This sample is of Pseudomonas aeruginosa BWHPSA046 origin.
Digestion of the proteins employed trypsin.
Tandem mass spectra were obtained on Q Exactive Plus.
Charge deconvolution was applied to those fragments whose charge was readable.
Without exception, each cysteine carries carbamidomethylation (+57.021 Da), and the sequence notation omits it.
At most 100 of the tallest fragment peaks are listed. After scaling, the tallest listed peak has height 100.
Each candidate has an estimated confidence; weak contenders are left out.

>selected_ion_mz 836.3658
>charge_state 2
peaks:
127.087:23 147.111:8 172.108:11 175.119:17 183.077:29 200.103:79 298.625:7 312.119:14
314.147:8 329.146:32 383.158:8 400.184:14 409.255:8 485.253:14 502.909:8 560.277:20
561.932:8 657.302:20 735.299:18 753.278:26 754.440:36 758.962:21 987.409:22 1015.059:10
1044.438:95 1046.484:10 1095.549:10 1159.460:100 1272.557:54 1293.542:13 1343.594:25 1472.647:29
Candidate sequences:
1. AQEALDGGSGEGDFYR: high, 99%
Molecular formula: C70H102N20O28; Monoisotopic mass: 1670.7172 Da; Mass error: -0.1 ppm; Share of listed intensity explained: 71%; Backbone bonds with an ion: 9 of 15; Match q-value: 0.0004; Neutral mass: 1670.717 Da; Order not fixed by the main ion series: A1-Q2, G8-E11, G12-D13, F14-Y15
Fragment annotation: 172.108 (a_2), 175.119 (y_1), 183.077 (b_2-NH3), 200.103 (b_2), 312.119 (b_3-NH3), 329.146 (b_3), 383.158 (b_4-NH3), 400.184 (b_4), 485.253 (y_3), 657.302 (y_5), 987.409 (y_9), 1044.438 (y_10), 1159.460 (y_11), 1272.557 (y_12), 1343.594 (y_13), 1472.647 (y_14)